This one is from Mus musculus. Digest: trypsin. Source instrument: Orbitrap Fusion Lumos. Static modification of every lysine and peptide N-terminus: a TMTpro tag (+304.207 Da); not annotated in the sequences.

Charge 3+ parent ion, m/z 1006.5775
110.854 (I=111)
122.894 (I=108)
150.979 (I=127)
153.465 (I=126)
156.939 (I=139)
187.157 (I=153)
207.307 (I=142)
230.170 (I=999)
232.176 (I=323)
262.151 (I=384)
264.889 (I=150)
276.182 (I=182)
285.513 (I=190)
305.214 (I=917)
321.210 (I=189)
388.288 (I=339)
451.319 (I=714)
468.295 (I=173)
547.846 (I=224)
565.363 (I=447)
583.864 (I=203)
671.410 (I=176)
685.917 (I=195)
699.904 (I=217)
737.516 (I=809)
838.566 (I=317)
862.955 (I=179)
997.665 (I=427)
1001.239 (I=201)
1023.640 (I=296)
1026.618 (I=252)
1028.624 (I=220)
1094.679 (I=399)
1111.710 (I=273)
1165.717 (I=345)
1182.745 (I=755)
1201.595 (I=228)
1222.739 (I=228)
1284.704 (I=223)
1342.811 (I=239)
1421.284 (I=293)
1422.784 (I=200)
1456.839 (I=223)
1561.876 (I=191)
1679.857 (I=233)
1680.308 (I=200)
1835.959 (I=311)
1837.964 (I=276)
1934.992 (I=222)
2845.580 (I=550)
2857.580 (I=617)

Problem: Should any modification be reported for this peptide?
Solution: Negative.

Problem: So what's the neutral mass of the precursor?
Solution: 3016.711 Da, where the mass equals 3 times (m/z − 1.00728).

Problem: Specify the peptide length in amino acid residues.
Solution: 17 residues long.

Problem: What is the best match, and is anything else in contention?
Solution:
1. KTGQAAGFSYTDANKNK, confident

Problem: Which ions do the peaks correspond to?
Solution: tag ion (305.21), b1 (737.52), y5 (1182.75), y1 (451.32), y2 (565.36), y3 (997.67), b5 (1094.68), b6 (1165.72), b2 (838.57), b4 (1023.64), y4 (1111.71), b7 (1222.74), b5(2+) (547.85), b9 (1456.84), y8 (1561.88)

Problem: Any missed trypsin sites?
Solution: 2, C-terminal to K1 and K15.